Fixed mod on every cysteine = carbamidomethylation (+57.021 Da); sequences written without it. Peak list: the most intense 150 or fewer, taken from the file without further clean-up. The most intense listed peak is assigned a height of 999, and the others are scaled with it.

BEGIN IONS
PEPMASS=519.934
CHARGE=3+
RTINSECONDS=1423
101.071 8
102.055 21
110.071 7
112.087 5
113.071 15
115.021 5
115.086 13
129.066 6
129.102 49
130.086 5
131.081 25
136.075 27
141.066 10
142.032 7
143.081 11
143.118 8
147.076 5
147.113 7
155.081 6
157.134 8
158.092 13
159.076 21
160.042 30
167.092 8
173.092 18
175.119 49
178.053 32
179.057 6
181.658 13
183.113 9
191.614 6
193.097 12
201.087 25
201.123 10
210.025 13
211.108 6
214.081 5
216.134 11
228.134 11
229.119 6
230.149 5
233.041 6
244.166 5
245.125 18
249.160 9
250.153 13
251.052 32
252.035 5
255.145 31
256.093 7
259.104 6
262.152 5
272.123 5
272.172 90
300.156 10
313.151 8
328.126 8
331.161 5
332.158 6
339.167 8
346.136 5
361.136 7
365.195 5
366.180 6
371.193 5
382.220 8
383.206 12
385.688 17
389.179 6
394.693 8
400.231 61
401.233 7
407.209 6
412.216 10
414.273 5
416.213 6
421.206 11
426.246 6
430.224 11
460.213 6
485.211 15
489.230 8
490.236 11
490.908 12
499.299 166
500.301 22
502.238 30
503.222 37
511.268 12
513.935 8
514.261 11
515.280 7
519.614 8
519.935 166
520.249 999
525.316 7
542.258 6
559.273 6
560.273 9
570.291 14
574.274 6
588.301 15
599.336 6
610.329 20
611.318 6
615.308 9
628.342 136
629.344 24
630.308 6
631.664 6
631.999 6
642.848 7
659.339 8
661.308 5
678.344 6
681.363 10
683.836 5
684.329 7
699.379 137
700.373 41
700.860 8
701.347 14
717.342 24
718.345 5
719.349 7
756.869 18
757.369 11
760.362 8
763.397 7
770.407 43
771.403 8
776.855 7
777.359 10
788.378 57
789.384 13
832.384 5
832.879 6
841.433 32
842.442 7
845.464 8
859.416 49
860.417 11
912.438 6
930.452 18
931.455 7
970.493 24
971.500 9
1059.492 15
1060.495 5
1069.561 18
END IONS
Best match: GTDSKVEAAAEVQPR, probability 0.99
Modifications: none; Chemical formula: C64H108N20O25; Calculated monoisotopic mass: 1556.7794 Da; Intensity explained: 45%; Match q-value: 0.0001; Order not fixed by the main ion series: G1-T2
Fragment assignments:
mz,ion
101.071,immonium Q
102.055,immonium E
112.087,immonium R-NH3
115.086,int AA-CO
131.081,a2
141.066,b2-H2O
143.081,int AA
158.092,y1-NH3
159.076,b2
173.092,int EA-CO
175.119,y1
201.087,int EA
201.123,int VE-CO
211.108,int VE-H2O
216.134,int SK
228.134,int VQ
229.119,int VE
250.153,y4(2+)
255.145,y2-NH3
256.093,b3-H2O
272.123,int EAA
272.172,y2
300.156,int VEA
313.151,int DSK-H2O
331.161,int DSK
361.136,b4
371.193,int VEAA
382.220,y3-H2O
383.206,y3-NH3
385.688,b8-H2O(2+)
394.693,b8(2+)
400.231,y3
401.233,y3 M+1
421.206,b9-H2O(2+)
489.230,b5
499.299,y4
500.301,y4 M+1
513.935,prec-H2O(3+)
514.261,prec-NH3(3+)
519.935,prec(3+)
570.291,b6-H2O
588.301,b6
599.336,y11(2+)
610.329,y5-H2O
611.318,y5-NH3
628.342,y5
629.344,y5 M+1
642.848,y12(2+)
681.363,y6-H2O
699.379,y6
717.342,b7
718.345,b7 M+1
788.378,b8
789.384,b8 M+1
859.416,b9
860.417,b9 M+1
912.438,b10-H2O
930.452,b10
931.455,b10 M+1
970.493,y9
971.500,y9 M+1
1059.492,b11
1060.495,b11 M+1
1069.561,y10

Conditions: Taxonomy: Mus musculus. Sample details: material: keratinocytes; genotype: Cre-inducible TurboID-MAP3K1 transgenic. Protease: trypsin. Acquisition details: instrument Orbitrap Eclipse, fragmentation HCD.